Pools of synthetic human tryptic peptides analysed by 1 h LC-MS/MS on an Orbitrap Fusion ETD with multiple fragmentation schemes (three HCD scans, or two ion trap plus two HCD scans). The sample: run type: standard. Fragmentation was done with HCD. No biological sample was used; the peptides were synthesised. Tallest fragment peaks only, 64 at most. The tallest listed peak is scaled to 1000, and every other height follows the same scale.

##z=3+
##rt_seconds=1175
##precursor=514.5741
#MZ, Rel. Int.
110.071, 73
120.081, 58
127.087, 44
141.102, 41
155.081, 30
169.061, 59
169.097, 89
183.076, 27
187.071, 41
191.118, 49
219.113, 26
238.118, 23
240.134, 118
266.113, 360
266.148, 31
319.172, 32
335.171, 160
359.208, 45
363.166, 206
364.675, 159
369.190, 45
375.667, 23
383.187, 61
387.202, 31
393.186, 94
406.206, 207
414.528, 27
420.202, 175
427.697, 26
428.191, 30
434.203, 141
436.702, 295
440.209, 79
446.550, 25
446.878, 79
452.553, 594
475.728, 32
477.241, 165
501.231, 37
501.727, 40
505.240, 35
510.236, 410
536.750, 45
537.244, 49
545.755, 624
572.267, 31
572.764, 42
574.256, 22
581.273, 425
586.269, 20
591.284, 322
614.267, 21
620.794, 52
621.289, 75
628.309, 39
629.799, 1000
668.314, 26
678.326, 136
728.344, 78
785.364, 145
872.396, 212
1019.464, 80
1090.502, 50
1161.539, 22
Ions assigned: [(319.172, "y3 +SGR"), (406.206, "y4 +S"), (477.241, "y5 +A"), (591.284, "y6 +N"), (728.344, "y7 +H"), (364.675, "y7 2+"), (785.364, "y8 +G"), (393.186, "y8 2+"), (872.396, "y9 +S"), (436.702, "y9 2+"), (1019.464, "y10 +F"), (510.236, "y10 2+"), (1090.502, "y11 +A"), (545.755, "y11 2+"), (1161.539, "y12 +A"), (581.273, "y12 2+"), (629.799, "y13 2+ +P"), (420.202, "y13 3+"), (678.326, "y14 2+ +P"), (452.553, "y14 3+"), (187.071, "b2 +EG"), (574.256, "y6-NH3"), (427.697, "y9-H2O 2+"), (428.191, "y9-NH3 2+"), (501.231, "y10-H2O 2+"), (501.727, "y10-NH3 2+"), (536.750, "y11-H2O 2+"), (537.244, "y11-NH3 2+"), (572.267, "y12-H2O 2+"), (572.764, "y12-NH3 2+"), (620.794, "y13-H2O 2+"), (621.289, "y13-NH3 2+"), (169.061, "b2-H2O"), (266.113, "b3-H2O"), (363.166, "b4-H2O"), (434.203, "b5-H2O"), (505.240, "b6-H2O"), (127.087, "GP-CO internal"), (141.102, "PA-CO internal"), (155.081, "GP internal"), (169.097, "PA internal"), (191.118, "AF-CO internal"), (219.113, "AF internal"), (240.134, "PAA internal"), (266.148, "PPA internal"), (387.202, "PAAF internal"), (110.071, "imm H"), (120.081, "imm F")]
Peptide call: EGPPAAFSGHNASSGR
Confidence in the match: confident, 99%
Modified residues: none
Backbone bonds with an ion: 12 of 15